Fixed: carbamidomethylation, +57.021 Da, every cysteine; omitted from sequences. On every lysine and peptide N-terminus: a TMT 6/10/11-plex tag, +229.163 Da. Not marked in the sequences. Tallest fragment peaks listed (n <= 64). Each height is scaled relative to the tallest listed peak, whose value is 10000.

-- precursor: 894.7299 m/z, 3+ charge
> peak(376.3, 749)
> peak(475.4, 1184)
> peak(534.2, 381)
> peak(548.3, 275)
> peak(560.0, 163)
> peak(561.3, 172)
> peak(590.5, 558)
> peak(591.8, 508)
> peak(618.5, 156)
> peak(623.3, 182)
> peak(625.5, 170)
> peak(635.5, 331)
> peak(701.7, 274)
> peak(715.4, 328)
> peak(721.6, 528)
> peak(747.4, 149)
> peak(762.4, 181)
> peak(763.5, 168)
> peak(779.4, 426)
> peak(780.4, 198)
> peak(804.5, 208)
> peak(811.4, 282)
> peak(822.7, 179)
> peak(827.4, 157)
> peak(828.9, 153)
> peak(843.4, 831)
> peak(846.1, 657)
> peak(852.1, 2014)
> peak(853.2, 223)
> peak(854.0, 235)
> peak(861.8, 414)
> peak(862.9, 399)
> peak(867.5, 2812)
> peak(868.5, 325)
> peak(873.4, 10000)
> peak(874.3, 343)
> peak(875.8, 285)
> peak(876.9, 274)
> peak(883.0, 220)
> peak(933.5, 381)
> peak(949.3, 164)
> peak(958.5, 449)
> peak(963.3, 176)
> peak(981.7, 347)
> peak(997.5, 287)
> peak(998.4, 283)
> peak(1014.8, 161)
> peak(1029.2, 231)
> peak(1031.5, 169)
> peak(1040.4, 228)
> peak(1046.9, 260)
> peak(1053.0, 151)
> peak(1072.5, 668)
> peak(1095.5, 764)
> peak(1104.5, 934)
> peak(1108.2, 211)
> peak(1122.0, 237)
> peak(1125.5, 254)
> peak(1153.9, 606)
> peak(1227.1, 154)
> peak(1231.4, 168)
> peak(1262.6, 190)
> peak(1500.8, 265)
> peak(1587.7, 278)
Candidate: TYEGM[Oxidation]MHSSCQQEM[Oxidation]MDVK (55%) / TYEGMM[Oxidation]HSSCQQEM[Oxidation]MDVK (40%)
Protein match: Acyl-protein thioesterase 1 (LYPLA1, O75608)
Labelled peaks for the leading candidate: 376.3 [y1 +K], 475.4 [y2 +V], 590.5 [y3 +D], 721.6 [y4 +M], 997.5 [y6 +EM[Oxidation]], 1125.5 [y7 +Q], 1500.8 [y10 +SCQ], 1587.7 [y11 +S], 623.3 [b3 +TYE], 958.5 [b6 +GM[Oxidation]M], 1095.5 [b7 +H], 548.3 [b7++], 591.8 [b8++ +S], 635.5 [b9++ +S], 715.4 [b10++ +C], 779.4 [b11++ +Q], 843.4 [b12++ +Q], 1046.9 [b15++ +EM[Oxidation]M], 1104.5 [b16++ +D], 1153.9 [b17++ +V], 854.0 [y12-H2O++]

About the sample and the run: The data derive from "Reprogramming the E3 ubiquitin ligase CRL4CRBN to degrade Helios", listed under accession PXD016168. Organism(s): Homo sapiens. The peptides result from digestion with trypsin. Spectra were recorded on Orbitrap Fusion Lumos using CID fragmentation. The fragment scans are low resolution (about ±0.5 m/z).